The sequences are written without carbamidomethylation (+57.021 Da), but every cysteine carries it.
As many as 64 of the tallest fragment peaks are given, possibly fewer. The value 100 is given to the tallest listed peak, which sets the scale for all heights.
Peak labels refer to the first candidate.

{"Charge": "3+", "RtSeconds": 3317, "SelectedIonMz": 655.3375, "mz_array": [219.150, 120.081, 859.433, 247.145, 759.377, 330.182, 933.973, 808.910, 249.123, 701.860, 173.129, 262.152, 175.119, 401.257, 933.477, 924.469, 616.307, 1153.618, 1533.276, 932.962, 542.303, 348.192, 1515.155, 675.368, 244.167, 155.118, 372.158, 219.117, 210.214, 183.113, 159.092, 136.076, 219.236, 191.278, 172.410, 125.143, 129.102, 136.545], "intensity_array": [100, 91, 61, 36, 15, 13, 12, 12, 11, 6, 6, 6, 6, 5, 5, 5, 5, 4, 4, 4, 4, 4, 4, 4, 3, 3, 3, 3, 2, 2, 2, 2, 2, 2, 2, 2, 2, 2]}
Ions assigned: 175.119 -> y1 +R | 701.860 -> y10^2 | 759.377 -> y11^2 +D | 808.910 -> y12^2 +V | 859.433 -> y13^2 +T | 932.962 -> y14^2 +F | 247.145 -> b2 +VF | 348.192 -> b3 +T | 330.182 -> b3-H2O | 219.150 -> a2 | 249.123 -> internal-FT | 120.081 -> Imm-F | 136.076 -> Imm-Y
Peptide matches:
1. VFTVDYYFEEVQRLR (0.90)
Modified residues: none
Elemental formula: C92H134N22O26
Calculated monoisotopic mass: 1962.9840 Da
Precursor mass error: +3.4 ppm
Bonds covered: 6 of 14
Species: Homo sapiens
Precursor neutral mass: 1962.991 Da
Residues the ladder does not order: Y6-L14

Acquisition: Sample organism: Homo sapiens. For digestion, trypsin was used. Fragmentation method: HCD.